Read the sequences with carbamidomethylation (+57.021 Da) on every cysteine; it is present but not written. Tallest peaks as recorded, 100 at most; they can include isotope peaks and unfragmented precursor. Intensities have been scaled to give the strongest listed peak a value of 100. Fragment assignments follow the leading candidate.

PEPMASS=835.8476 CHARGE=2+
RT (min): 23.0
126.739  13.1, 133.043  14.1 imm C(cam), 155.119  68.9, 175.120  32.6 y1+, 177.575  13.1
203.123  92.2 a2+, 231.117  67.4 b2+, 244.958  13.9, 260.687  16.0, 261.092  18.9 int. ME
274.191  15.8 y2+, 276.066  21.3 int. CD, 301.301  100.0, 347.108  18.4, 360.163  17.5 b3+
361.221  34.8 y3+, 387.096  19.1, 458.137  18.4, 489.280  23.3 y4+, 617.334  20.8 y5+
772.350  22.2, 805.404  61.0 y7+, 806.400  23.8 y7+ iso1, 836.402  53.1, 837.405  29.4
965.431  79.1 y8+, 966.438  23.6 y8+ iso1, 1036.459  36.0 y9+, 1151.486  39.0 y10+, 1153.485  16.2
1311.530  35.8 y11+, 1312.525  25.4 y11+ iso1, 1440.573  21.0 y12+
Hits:
- VMECDACGMQQSVR | 0.99
Modifications: only the fixed ones
Backbone bonds with an ion: 11 of 13
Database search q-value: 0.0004
Protein: Cartilage oligomeric matrix protein (COMP, P49747)
Species: Homo sapiens
Measured neutral mass: 1669.681 Da
Residues whose order the peaks leave open: V1-M2, G8-M9

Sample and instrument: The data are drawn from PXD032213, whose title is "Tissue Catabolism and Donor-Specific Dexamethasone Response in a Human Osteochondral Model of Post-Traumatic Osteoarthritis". The biological source of the sample is Homo sapiens. The sample: material: explant culture medium; clinical group: normal (Collins grade 0-1); treatment: mechanical injury + TNF-alpha/IL-6/sIL-6R; dose: 60% strain impact; 25 ng/mL TNF-alpha + 50 ng/mL IL-6 + 250 ng/mL sIL-6R; time: pooled medium days 3-21; medium: low-glucose phenol red-free DMEM. Peptides were generated by digestion with trypsin. Fragment spectra were generated by HCD and measured on Q Exactive HF-X.